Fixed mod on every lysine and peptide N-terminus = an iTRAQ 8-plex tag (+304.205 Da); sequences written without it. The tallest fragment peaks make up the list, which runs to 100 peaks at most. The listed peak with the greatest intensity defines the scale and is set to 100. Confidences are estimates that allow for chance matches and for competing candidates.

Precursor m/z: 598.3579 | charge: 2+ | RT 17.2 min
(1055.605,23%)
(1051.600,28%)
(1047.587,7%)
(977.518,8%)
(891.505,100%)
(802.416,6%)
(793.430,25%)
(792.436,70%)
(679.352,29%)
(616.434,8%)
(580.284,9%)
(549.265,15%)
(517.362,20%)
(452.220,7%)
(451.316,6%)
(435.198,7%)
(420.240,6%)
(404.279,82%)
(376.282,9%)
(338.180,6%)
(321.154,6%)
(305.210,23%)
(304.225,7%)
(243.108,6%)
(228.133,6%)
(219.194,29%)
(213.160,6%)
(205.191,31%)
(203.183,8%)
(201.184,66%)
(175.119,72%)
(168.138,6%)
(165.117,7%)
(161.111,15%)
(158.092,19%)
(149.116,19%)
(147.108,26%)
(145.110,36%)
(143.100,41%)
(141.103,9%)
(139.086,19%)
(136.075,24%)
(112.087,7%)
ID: VIVQNYR
Estimated probability: 99%
Modifications: only the fixed ones | Molecular formula: C47[13C]7H90N15[15N]O14 | Mass error: -1.3 ppm | Cleavages seen: 6 of 6 | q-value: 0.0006 | Protein match: Sidoreflexin (A0A3Q1GE95) | Location: 85-91 | Neutral mass: 1194.701 Da
Labelled peaks:
  175.119 y1
  338.180 y2
  452.220 y3
  580.284 y4
  679.352 y5
  792.436 y6
  404.279 b1
  517.362 b2
  616.434 b3
  158.092 y1-NH3
  321.154 y2-NH3
  435.198 y3-NH3
  376.282 a1
  112.087 imm R-NH3
  136.075 imm Y
  305.210 whole tag

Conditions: The sample was sourced from Acanthochromis polyacanthus. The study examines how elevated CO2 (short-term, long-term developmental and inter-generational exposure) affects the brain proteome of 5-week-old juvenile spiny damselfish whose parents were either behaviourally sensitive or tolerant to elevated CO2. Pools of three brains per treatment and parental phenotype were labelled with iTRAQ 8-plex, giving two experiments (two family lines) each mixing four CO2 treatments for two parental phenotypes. The sample: material: whole brain; time: juvenile, 5 weeks old; extract: protein, tryptic peptides, SCX fractionated; mixed channels: control and elevated CO2 (short-term, long-term, inter-generational) for sensitive and tolerant parental phenotypes. Proteins were subjected to digestion with trypsin. Which instrument? Q Exactive HF.